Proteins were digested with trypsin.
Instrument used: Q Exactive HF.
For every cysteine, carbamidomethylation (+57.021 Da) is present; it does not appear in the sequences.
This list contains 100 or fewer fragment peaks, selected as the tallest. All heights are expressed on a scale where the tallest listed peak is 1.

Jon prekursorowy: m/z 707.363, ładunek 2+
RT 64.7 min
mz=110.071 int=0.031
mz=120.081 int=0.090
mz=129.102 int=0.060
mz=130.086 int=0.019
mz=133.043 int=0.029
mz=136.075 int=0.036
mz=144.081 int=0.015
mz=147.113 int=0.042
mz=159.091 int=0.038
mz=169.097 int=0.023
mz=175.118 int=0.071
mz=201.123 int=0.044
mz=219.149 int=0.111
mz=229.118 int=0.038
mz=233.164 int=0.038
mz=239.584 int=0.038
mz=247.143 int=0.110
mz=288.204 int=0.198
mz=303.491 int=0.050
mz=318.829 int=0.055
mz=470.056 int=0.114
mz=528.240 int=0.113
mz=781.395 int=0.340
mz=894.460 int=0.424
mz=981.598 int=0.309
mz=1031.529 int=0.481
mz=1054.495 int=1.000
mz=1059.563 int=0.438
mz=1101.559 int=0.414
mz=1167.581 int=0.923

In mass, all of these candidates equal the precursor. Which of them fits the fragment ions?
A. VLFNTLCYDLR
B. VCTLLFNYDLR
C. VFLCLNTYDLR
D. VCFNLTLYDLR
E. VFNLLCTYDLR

C, namely VFLCLNTYDLR. Series b and y, matched ions: 3 for A, 2 for B, 6 for C, 2 for D and 4 for E.

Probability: 0.99
Explained peaks: 1054.50 -> y8; 1167.58 -> y9; 894.46 -> y7; 288.20 -> y2; 219.15 -> a2; 247.14 -> b2; 120.08 -> imm F; 175.12 -> y1; 201.12 -> DL-CO internal; 229.12 -> DL internal; 136.08 -> imm Y; 133.04 -> imm C(cam)